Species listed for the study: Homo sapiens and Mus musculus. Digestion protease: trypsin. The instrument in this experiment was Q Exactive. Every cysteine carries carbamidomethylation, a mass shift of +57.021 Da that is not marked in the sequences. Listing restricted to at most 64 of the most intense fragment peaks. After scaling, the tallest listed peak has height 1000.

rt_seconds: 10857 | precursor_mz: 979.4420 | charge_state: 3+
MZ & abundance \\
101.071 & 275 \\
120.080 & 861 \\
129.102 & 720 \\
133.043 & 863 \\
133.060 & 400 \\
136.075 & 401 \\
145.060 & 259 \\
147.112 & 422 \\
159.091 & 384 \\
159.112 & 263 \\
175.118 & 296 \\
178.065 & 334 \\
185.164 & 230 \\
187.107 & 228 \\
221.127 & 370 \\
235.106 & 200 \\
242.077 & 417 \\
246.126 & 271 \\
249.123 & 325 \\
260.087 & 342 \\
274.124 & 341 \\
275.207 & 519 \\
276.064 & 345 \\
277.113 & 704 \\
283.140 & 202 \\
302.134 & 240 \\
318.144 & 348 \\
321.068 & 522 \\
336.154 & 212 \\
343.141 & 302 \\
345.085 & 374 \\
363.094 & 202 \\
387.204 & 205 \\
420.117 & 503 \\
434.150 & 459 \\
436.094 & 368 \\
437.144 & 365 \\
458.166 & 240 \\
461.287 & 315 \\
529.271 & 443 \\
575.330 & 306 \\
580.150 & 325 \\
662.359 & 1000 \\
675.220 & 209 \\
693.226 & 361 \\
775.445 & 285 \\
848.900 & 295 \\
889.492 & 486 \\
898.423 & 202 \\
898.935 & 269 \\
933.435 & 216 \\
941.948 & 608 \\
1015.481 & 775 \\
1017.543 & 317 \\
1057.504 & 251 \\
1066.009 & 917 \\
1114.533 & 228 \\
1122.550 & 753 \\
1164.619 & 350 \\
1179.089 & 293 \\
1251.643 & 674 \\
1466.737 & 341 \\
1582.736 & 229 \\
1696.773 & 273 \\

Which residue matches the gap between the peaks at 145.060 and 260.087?
The gap comes to 115.027. The residue that fits is aspartate (D), residue mass 115.027.

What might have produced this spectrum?
GSDCCLLTFSVDDSQSFQNLSNWKK (confidence 0.99)

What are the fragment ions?
101.07: Imm-Q, 120.08: Imm-F, 129.10: y(1)-H2O, 133.04: Imm-C(cam), 145.06: b(2), 147.11: y(1), 159.09: Imm-W, 159.11: int(SV-CO), 187.11: int(SV), 221.13: int(TF-CO), 235.11: int(FS), 242.08: b(3)-H2O, 246.13: int(CL-CO), 249.12: int(TF), 260.09: b(3), 274.12: int(CL), 275.21: y(2), 276.06: int(DC), 302.13: int(SVD), 318.14: int(TFS-H2O), 321.07: int(CC), 336.15: int(TFS), 345.09: int(SDC-H2O), 363.09: int(SDC), 387.20: int(CLL), 420.12: b(4), 434.15: int(CCL), 436.09: int(DCC), 461.29: y(3), 575.33: y(4), 580.15: b(5), 662.36: y(5), 675.22: b(6)-H2O, 693.23: b(6), 775.45: y(6), 848.90: y(14) 2+, 889.49: y(7), 898.42: y(15) 2+, 933.44: y(16)-NH3 2+, 941.95: y(16) 2+, 1015.48: y(17) 2+, 1017.54: y(8), 1057.50: y(18)-NH3 2+, 1066.01: y(18) 2+, 1122.55: y(19) 2+, 1164.62: y(9), 1179.09: y(20) 2+, 1251.64: y(10), 1466.74: y(12), 1696.77: y(14)

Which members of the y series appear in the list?
y1, y2, y3, y4, y5, y6, y7, y8, y9, y10, y12, y14, y15, y16, y17, y18, y19 and y20.

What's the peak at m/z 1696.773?
The peak at m/z 1696.773 is assigned to y(14), which represents the last 14 residues (DDSQSFQNLSNWKK), charge 1+.

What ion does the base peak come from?
m/z 662.359, ion y(5), the last 5 residues (SNWKK), charge 1+.

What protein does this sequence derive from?
Ras-related protein Rab-9A (RAB9A, P51151, Homo sapiens), residues 79 to 103 (shared; other genes: 2).